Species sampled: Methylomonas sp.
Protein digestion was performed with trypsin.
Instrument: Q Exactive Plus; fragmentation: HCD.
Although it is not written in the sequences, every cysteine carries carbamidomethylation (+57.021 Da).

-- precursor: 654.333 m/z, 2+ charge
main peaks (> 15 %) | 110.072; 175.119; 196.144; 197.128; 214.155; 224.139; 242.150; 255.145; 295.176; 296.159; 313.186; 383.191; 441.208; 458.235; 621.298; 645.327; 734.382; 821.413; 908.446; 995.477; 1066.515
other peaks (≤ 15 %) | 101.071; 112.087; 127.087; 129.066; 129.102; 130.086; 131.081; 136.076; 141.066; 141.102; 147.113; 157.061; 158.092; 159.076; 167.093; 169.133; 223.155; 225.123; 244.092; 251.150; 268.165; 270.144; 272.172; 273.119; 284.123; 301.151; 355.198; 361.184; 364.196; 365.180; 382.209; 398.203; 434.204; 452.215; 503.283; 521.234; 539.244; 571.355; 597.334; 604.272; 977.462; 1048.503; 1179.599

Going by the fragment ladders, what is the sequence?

With a charge of 2+, the precursor at m/z 654.333 amounts to 1306.651 Da as a neutral molecule.

y series from the C-terminal end, starting value H2O + H+ (19.018):
y1 175.119: +156.101 = R
y(n) 361.184: +186.065 = possibly W, or A + D, or E + G
y(n) 458.235: +97.051 = P
y(n) 621.298: +163.063 = Y
y(n) 734.382: +113.084 = L/I
y(n) 821.413: +87.031 = S
y(n) 908.446: +87.033 = S
y(n) 995.477: +87.031 = S
y(n) 1066.515: +71.038 = A
y(n) 1179.599: +113.084 = L/I
Last y -> MH+ (whole peptide): 128.06 = Q

b series read N-terminus first; origin at a proton (1.007):
b2 242.150: +241.143 = possibly L/I + Q
b3 313.186: +71.036 = A

Combined: QLASSSLYP(186.065 Da)R. These steps give only the mass of each gap. L stands for leucine or isoleucine, which have the same mass.

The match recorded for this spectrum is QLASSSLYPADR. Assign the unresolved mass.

186.065: AD, 186.064 by calculation
The whole peptide comes to 1306.652 Da, against 1306.651 measured.

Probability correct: 99%
Matched peaks:
175.119  y_1
361.184  y_3
458.235  y_4
621.298  y_5
734.382  y_6
821.413  y_7
908.446  y_8
995.477  y_9
1066.515  y_10
1179.599  y_11
242.150  b_2
313.186  b_3
158.092  y_1-NH3
273.119  y_2-NH3
441.208  y_4-NH3
604.272  y_5-NH3
977.462  y_9-H2O
1048.503  y_10-H2O
224.139  b_2-H2O
225.123  b_2-NH3
295.176  b_3-H2O
296.159  b_3-NH3
382.209  b_4-H2O
383.191  b_4-NH3
101.071  a_1
214.155  a_2
645.327  precursor-H2O(2+)
131.081  internal-AS-CO
141.066  internal-AS-H2O
159.076  internal-AS
284.123  internal-PAD
112.087  imm. R-NH3
136.076  imm. Y